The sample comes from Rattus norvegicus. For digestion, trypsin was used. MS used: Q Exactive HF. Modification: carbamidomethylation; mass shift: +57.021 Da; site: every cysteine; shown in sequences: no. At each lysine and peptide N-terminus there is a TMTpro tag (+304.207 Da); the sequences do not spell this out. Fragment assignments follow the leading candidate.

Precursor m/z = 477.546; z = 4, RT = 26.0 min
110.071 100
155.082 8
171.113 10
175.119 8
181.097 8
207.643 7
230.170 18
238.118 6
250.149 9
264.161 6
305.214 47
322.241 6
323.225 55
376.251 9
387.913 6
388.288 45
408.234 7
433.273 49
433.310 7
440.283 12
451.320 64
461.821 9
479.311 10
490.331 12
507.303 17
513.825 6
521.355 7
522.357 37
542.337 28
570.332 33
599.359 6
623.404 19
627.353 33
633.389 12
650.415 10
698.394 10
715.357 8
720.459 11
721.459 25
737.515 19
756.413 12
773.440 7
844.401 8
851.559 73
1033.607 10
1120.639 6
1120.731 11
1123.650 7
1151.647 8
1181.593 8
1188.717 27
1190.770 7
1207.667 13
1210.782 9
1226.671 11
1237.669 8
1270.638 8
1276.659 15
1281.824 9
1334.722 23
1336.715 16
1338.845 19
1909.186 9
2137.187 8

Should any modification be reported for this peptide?
No modification to report.

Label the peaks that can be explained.
y1: 451.320
y2: 522.357
y3: 623.404
y4: 720.459
b1: 376.251
b2: 433.273
b3: 570.332
b4: 627.353
b5: 698.394
y1-H2O: 433.310
a3: 542.337
a4: 599.359
imm. H: 110.071
cleaved tag: 305.214

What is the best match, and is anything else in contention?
{"AGHGAGKPTAK": 0.99}

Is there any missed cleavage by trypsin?
None were missed.

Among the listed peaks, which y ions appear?
y1, y2, y3 and y4.

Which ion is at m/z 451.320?
The peak at m/z 451.320 is the ion y1, which here means the last residue (K), charge 1+.

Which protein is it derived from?
Prolyl endopeptidase (Prep, A0A8I6A5B9), residues 678 to 688.